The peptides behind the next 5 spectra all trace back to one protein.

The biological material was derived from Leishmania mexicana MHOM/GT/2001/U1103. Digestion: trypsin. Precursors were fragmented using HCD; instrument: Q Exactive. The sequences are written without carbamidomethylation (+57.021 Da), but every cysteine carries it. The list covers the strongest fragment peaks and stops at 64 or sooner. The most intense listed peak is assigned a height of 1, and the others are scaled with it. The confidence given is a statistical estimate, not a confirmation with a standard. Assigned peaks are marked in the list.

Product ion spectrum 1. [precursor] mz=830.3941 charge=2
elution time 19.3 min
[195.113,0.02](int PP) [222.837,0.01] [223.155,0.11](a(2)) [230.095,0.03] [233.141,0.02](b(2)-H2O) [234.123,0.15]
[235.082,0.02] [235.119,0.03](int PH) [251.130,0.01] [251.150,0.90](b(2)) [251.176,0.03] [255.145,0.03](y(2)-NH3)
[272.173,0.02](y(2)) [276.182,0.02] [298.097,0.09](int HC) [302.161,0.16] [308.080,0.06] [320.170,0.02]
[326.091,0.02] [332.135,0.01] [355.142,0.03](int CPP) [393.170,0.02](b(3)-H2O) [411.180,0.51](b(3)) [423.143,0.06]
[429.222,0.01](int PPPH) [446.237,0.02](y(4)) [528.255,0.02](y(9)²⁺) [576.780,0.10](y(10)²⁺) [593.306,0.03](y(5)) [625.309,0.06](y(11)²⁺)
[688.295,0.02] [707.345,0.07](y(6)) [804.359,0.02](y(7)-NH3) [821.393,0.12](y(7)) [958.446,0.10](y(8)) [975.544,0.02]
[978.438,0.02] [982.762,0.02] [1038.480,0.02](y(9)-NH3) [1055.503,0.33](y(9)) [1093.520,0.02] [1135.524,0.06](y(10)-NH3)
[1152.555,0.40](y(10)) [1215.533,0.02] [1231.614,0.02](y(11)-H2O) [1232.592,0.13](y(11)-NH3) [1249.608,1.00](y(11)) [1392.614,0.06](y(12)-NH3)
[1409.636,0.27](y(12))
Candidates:
#1 LHCPPPHNNFSSPR (prob. 0.99)

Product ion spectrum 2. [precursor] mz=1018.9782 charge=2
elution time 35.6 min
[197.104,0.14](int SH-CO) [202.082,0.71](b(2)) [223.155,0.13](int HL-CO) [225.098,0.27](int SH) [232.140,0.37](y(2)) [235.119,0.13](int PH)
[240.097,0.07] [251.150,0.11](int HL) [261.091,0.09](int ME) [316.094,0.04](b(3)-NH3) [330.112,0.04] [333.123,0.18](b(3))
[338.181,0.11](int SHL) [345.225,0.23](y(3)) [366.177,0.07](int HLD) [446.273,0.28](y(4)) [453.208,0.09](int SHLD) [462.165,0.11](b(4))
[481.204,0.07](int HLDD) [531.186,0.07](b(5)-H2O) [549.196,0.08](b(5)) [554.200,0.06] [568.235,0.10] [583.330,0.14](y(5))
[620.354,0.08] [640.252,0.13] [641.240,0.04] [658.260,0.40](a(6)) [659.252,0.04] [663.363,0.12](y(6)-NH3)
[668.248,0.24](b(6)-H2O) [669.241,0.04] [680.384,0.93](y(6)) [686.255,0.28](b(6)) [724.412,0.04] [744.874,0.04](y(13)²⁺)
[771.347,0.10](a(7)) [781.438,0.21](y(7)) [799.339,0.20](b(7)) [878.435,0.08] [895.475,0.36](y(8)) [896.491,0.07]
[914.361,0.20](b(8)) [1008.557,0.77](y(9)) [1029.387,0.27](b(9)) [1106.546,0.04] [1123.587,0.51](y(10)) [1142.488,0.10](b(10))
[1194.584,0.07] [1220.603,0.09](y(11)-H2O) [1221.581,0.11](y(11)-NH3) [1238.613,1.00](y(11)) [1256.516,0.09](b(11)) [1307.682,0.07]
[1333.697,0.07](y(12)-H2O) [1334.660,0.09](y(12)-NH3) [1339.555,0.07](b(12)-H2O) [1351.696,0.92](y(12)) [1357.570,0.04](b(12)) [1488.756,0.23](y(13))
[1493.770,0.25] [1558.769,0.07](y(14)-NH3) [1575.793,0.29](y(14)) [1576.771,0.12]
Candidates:
#1 SNMESHLDDLNTPHTIGR (prob. 0.99)

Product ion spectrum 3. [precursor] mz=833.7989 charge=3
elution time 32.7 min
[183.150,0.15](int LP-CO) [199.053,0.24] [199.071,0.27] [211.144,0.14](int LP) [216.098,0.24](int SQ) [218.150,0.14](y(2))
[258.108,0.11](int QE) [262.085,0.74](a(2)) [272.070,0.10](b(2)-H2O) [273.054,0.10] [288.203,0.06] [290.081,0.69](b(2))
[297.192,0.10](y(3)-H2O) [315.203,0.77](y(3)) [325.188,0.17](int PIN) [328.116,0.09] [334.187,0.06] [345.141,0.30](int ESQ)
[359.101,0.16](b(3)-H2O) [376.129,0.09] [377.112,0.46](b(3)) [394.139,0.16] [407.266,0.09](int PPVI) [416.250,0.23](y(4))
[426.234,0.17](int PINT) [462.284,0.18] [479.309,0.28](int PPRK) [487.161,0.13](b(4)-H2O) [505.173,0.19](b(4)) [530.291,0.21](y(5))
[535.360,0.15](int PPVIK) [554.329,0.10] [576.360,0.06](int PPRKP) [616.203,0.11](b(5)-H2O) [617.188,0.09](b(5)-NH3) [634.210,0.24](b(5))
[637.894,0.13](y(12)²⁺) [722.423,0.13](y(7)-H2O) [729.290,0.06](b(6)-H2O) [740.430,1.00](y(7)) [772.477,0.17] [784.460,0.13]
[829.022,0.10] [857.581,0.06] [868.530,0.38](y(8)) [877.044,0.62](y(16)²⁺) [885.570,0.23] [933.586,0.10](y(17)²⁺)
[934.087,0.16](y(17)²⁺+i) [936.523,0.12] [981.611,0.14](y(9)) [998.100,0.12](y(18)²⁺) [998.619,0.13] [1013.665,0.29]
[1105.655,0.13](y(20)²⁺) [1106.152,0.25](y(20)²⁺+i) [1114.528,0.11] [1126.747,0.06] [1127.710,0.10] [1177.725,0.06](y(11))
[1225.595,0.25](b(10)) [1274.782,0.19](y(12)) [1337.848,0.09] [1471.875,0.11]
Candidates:
#1 CESQELPPRKPPVIKPINTPAK (prob. 0.99)

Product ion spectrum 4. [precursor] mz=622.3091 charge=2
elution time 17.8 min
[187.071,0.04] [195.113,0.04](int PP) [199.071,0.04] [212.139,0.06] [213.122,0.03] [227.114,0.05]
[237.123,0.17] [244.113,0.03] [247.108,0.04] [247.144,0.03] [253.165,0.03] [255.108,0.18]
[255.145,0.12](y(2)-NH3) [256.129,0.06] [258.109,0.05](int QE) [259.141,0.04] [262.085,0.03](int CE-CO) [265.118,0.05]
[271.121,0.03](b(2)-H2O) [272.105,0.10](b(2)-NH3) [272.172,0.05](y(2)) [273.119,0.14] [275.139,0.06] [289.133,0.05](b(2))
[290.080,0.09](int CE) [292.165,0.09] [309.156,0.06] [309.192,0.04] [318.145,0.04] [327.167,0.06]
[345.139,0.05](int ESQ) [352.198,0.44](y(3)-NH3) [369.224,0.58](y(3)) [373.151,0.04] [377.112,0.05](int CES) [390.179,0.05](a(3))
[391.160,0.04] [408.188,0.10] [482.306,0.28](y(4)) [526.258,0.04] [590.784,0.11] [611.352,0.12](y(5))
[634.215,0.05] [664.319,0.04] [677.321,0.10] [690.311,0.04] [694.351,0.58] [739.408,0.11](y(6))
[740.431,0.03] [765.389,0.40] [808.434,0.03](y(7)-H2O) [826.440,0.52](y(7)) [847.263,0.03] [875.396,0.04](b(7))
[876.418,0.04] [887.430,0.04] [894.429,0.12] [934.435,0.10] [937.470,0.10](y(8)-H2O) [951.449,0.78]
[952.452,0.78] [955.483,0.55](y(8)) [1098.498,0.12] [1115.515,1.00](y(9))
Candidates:
#1 KCESQELPPR (prob. 0.99)

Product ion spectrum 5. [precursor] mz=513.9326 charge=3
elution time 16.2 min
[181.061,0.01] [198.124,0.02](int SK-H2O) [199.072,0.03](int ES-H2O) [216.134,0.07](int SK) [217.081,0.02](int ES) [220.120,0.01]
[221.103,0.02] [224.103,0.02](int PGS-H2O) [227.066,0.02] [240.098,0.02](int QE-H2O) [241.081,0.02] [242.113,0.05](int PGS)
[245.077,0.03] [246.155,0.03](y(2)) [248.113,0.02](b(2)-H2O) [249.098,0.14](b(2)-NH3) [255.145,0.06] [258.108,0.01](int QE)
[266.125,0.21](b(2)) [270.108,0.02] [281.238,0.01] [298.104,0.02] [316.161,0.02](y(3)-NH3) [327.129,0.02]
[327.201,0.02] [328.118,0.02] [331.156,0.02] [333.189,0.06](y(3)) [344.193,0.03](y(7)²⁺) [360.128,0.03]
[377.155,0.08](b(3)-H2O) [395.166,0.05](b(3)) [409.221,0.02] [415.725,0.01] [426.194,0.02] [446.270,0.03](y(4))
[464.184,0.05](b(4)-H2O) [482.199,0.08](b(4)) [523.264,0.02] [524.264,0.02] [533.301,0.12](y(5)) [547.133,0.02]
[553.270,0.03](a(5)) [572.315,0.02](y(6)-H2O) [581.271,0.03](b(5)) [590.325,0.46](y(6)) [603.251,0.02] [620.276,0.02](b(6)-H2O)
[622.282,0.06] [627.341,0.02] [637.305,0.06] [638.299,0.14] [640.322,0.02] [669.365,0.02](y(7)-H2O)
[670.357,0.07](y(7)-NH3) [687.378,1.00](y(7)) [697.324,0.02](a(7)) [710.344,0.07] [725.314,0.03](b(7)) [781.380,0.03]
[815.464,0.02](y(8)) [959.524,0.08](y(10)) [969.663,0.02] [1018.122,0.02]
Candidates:
#1 HQESVGSKPGSLSAR (prob. 0.99)

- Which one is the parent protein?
  Flagellum targeting protein kharon1 (LMXM_36_5850, E9AU20).

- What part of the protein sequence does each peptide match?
  LHCPPPHNNFSSPR (54-67), KCESQELPPR (291-300), CESQELPPRKPPVIKPINTPAK (292-313), HQESVGSKPGSLSAR (366-380), SNMESHLDDLNTPHTIGR (487-504).

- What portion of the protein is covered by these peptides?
  That is 70 of 520 residues, so 13%.